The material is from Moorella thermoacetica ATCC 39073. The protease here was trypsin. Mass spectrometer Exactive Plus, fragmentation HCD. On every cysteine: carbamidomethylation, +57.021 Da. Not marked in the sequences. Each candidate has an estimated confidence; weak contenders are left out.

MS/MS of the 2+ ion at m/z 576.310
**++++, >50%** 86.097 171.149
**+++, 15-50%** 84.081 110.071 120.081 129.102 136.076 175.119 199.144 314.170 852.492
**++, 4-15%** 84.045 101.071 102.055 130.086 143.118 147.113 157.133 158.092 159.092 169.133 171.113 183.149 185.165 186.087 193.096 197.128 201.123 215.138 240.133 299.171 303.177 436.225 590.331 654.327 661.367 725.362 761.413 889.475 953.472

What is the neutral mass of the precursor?
1150.605 Da, the result of (m/z minus 1.00728) times 2.

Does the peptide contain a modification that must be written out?
Yes, oxidation on M8.

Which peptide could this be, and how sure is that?
  VVDLAAFM[+15.9949]AAK (confidence 0.99)

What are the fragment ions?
[(84.081, "immonium K-NH3"), (86.097, "immonium L/I"), (120.081, "immonium F"), (129.102, "y1-H2O"), (130.086, "y1-NH3"), (147.113, "y1"), (171.149, "a2"), (199.144, "b2"), (201.123, "y2-NH3"), (314.170, "b3"), (436.225, "y4"), (590.331, "y6-CH4SO"), (654.327, "y6"), (661.367, "y7-CH4SO"), (725.362, "y7"), (889.475, "y9-CH4SO"), (953.472, "y9")]

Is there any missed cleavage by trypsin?
Count: 0.

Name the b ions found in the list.
b2 and b3.

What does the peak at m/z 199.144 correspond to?
For m/z 199.144, the assignment is b2: the first 2 residues (VV), charge 1+.

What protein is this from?
Glyceraldehyde-3-phosphate dehydrogenase (Moth_0262, Q2RLU2), residues 323 to 333; number of other genes with the same peptide: 1.